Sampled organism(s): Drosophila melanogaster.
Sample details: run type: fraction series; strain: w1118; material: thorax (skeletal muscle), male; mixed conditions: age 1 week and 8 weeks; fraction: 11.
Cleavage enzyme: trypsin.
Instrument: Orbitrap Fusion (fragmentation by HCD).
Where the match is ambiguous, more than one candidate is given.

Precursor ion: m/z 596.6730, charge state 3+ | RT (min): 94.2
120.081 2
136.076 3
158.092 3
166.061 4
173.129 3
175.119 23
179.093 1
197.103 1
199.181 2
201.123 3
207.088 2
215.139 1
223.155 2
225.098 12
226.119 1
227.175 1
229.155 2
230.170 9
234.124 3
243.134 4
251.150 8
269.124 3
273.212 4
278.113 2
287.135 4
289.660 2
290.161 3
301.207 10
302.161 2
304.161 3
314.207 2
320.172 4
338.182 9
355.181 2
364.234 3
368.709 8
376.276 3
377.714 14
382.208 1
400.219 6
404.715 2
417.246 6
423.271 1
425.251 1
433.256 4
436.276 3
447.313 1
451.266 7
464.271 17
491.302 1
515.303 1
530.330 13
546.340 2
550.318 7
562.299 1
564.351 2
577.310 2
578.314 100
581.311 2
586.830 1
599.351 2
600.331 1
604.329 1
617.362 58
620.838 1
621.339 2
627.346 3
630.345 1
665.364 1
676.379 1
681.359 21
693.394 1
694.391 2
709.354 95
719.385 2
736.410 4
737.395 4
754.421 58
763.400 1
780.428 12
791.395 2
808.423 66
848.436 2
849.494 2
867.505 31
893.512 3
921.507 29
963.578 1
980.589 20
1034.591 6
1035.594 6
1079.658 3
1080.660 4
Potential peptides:
1. [TMT6plex]-AYNMVIIHSILER | high, 99%
Modified residues: a TMT 6/10/11-plex tag on the N-terminus; Chemical formula: C78[13C]4H135N20[15N]O21S; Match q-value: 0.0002; From protein: Beta-ureidopropionase (pyd3, Q6NP10); Protein positions: 180-192; Taxon: Drosophila melanogaster
Matched peaks:
136.076: immonium Y
158.092: y(1)-NH3
173.129: int SI-CO
175.119: y(1)
197.103: int HS-CO
199.181: int II-CO
201.123: int SI
207.088: int HS-H2O
215.139: int LE-CO
223.155: int IH-CO
225.098: int HS
227.175: int II
230.170: whole tag
243.134: int LE
251.150: int IH
273.212: a(1)
278.113: int YN
287.135: y(2)-NH3
301.207: b(1)
304.161: y(2)
314.207: int SIL
320.172: int IHS-H2O
338.182: int IHS
364.234: int IIH
368.709: y(6)-H2O^2+
377.714: y(6)^2+
400.219: y(3)-NH3
417.246: y(3)
425.251: y(7)-H2O^2+
436.276: a(2)
451.266: int IIHS
464.271: b(2)
530.330: y(4)
550.318: a(3)
578.314: b(3)
599.351: y(5)-H2O
600.331: y(5)-NH3
617.362: y(5)
620.838: b(9)-H2O^2+
681.359: a(4)
709.354: b(4)
736.410: y(6)-H2O
737.395: y(6)-NH3
754.421: y(6)
780.428: a(5)
791.395: b(5)-NH3
808.423: b(5)
849.494: y(7)-H2O
867.505: y(7)
893.512: a(6)
921.507: b(6)
980.589: y(8)
1034.591: b(7)
1035.594: b(7) M+1
1079.658: y(9)
1080.660: y(9) M+1